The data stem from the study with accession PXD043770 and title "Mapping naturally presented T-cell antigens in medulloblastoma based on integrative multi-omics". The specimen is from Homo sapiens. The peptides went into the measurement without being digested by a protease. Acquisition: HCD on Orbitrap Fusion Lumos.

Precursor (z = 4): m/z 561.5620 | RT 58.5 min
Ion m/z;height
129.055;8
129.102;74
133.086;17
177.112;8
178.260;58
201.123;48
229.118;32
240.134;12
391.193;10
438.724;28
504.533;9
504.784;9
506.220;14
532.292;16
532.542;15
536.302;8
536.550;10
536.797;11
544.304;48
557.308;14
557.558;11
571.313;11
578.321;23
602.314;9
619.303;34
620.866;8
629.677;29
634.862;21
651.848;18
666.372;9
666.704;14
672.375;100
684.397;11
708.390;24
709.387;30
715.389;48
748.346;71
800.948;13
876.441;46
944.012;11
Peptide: VEKGTQGKIVDLVKELDRDT
Estimated confidence: firm, 99%
Other contenders: -
Elemental formula: C96H167N27O34 | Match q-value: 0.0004 | Observed mass: 2242.219 Da | Order not shown by the fragments: G4-Q6, G7-K8, R18-T20
Annotated peaks:
672.375,y18^3
748.346,y6
715.389,y19^3
201.123,a2
876.441,y7
619.303,y5
229.118,b2
629.677,y17^3
438.724,y7^2
708.390,y12^2
578.321,b11^2
634.862,b12^2
651.848,y11^2
557.308,p-17^4
506.220,y4
800.948,y14^2
536.797,y19^4
684.397,b13^2
944.012,y17^2
557.558,p-17^4 iso1
391.193,y3
504.784,y18^4 iso1
504.533,y18^4
602.314,y10^2